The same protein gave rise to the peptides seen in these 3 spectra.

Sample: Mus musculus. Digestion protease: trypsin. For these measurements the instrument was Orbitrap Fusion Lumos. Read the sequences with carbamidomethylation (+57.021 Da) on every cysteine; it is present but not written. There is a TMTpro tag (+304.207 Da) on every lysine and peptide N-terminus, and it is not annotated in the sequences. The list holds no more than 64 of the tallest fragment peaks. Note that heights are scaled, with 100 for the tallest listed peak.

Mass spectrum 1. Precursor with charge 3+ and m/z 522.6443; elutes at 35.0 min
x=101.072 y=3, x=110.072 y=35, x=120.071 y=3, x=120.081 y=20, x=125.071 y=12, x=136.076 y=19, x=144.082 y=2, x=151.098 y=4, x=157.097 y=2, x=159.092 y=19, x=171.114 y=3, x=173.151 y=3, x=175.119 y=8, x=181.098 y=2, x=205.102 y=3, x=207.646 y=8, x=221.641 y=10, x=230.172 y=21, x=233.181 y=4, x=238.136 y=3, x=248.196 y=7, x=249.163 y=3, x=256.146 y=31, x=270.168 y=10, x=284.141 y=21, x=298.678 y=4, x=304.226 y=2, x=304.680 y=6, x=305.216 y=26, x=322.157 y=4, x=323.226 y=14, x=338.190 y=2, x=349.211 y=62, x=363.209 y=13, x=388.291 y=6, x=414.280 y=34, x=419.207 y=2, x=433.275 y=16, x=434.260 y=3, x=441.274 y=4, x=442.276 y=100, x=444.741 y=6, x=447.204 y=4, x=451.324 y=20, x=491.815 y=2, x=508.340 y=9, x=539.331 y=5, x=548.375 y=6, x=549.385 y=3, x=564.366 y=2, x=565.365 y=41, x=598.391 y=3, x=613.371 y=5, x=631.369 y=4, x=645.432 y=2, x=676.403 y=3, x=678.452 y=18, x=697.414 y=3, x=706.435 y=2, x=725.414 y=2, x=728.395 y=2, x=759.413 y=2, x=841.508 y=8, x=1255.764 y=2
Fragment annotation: [(451.32, "y1 +K"), (508.34, "y2 +G"), (565.37, "y3 +G"), (678.45, "y4 +L"), (841.51, "y5 +Y"), (442.28, "b1 +H"), (221.64, "b1++"), (539.33, "b2 +P"), (270.17, "b2++"), (725.41, "b3 +W"), (363.21, "b3++"), (444.74, "b4++ +Y"), (414.28, "a1"), (697.41, "a3"), (171.11, "internal-LG"), (256.15, "internal-PW-CO"), (284.14, "internal-PW"), (447.20, "internal-PWY"), (110.07, "immonium H"), (136.08, "immonium Y"), (159.09, "immonium W"), (305.22, "intact tag")]
Leading candidate: HPWYLGGK (confidence 99%)

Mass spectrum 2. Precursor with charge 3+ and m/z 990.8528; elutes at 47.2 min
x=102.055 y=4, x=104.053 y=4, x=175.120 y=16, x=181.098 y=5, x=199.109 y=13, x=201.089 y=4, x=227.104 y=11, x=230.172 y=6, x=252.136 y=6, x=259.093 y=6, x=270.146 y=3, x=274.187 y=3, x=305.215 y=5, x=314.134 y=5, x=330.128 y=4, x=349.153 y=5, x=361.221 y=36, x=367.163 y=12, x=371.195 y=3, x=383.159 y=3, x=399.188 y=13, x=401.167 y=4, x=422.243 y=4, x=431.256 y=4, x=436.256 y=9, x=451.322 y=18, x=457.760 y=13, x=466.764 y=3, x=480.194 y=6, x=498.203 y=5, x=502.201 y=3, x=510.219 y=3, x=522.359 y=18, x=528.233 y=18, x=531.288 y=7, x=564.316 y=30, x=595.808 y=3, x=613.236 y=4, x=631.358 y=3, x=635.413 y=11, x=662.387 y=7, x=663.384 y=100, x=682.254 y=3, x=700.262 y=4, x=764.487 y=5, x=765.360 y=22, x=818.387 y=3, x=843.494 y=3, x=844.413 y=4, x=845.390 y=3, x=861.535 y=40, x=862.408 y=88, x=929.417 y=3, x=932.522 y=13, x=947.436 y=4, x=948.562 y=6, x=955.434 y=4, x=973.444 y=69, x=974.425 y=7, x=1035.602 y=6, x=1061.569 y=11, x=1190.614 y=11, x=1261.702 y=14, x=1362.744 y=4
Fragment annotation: [(451.32, "y1 +K"), (522.36, "y2 +A"), (764.49, "y4 +EL"), (861.54, "y5 +P"), (948.56, "y6 +S"), (1035.60, "y7 +S"), (1261.70, "y9 +PE"), (631.36, "y9++"), (1362.74, "y10 +T"), (436.26, "b1 +M"), (564.32, "b2 +Q"), (663.38, "b3 +V"), (932.52, "b6 +PTA"), (1061.57, "b7 +E"), (1190.61, "b8 +E"), (252.14, "internal-PTA-H2O"), (270.15, "internal-PTA"), (314.13, "internal-PES"), (330.13, "internal-AEE"), (399.19, "internal-PTAE"), (401.17, "internal-PESS"), (528.23, "internal-PTAEE"), (102.06, "immonium E"), (104.05, "immonium M"), (305.22, "intact tag")]
Leading candidate: MQVPTAEEMSSLTPESSPELAK (confidence 99%)

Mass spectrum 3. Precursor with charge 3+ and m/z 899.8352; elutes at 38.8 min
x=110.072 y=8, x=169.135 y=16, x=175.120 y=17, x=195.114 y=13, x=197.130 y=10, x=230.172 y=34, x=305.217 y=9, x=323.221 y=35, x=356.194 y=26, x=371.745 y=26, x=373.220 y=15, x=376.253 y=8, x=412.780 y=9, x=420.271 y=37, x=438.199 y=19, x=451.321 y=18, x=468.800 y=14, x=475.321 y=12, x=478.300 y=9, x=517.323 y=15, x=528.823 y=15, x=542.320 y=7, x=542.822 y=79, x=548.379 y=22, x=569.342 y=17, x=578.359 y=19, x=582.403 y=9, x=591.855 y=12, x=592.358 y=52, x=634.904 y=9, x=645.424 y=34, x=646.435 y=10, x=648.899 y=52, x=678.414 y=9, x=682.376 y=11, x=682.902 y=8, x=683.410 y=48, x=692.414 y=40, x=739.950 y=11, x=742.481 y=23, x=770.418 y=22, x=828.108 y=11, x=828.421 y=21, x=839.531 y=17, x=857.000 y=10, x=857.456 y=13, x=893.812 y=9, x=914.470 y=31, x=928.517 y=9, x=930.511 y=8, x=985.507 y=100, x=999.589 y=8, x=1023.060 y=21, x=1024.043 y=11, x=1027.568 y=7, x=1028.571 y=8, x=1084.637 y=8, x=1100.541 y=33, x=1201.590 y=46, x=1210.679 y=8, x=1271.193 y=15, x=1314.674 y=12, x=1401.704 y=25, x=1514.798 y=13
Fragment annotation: [(175.12, "y1 +R"), (373.22, "y3 +PT"), (569.34, "y5 +PV"), (770.42, "y8 +GGS"), (857.46, "y9 +S"), (914.47, "y10 +G"), (985.51, "y11 +A"), (1100.54, "y12 +D"), (1201.59, "y13 +T"), (1314.67, "y14 +I"), (1401.70, "y15 +S"), (1514.80, "y16 +L"), (412.78, "b2++ +KS"), (478.30, "b3++ +M"), (1084.64, "b4 +E"), (542.82, "b4++"), (592.36, "b5++ +V"), (648.90, "b6++ +L"), (692.41, "b7++ +S"), (857.00, "b10++ +ITD"), (356.19, "y3-NH3"), (683.41, "b7-H2O++"), (739.95, "b8-H2O++"), (169.14, "internal-PV-CO"), (197.13, "internal-PV"), (305.22, "intact tag")]
Leading candidate: KSMEVLSITDAGSGGSPVPTR (confidence 99%)

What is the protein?
Serine/threonine-protein kinase BRSK1 (Brsk1, Q5RJI5).

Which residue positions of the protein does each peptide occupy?
HPWYLGGK (282-289), KSMEVLSITDAGSGGSPVPTR (398-418), MQVPTAEEMSSLTPESSPELAK (571-592).

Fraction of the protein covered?
In residues: 51 of 778, or 7%.